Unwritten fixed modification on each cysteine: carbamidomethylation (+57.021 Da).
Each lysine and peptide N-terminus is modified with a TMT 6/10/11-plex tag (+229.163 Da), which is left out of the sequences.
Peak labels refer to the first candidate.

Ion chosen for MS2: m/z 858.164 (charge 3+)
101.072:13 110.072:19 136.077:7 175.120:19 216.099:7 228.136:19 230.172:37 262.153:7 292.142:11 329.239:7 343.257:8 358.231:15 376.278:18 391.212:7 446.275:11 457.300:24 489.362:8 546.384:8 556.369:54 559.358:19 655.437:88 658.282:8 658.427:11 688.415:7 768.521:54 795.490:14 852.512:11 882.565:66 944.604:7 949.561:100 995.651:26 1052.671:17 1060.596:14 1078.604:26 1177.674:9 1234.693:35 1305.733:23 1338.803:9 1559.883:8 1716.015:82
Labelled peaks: immonium Q (101.072); immonium H (110.072); y1 (175.120); int. SQ (216.099); int. LN (228.136); whole tag (230.172); y2 (262.153); int. PGH (292.142); b1 (358.231); int. PGHV (391.212); y4 (446.275); b2 (457.300); b3 (556.369); y5 (559.358); b4 (655.437); y6 (658.427); b5 (768.521); y7 (795.490); y8 (852.512); b6 (882.565); y9 (949.561); b7 (995.651); b8 (1052.671); y10-18 (1060.596); y10 (1078.604); y11 (1177.674); y12 (1234.693); y13 (1305.733); b11 (1338.803)
Possible sequences:
#1 QVVVLNLGSQAGVEPGHVLALSR: very strong, 99%
PTMs: only the fixed ones | Molecular formula: C111[13C]4H195N32[15N]O33 | Monoisotopic mass: 2571.4700 Da | Bond coverage: 20 of 22 | Source protein: LysM peptidoglycan-binding domain-containing protein (H16_A3701, Q0K5G4) | Protein positions: 315-337 | Precursor neutral mass: 2571.470 Da | Residues the ladder does not order: S9-Q10, A20-L21

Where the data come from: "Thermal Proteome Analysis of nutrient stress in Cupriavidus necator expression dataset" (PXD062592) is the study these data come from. Taxonomy: Cupriavidus necator H16. Sample details: strain: H16; material: cells. The digesting enzyme was trypsin. Instrument: Q Exactive. Peaks come from MaxQuant's processed lists, in which most multiply charged fragments are given as 1+.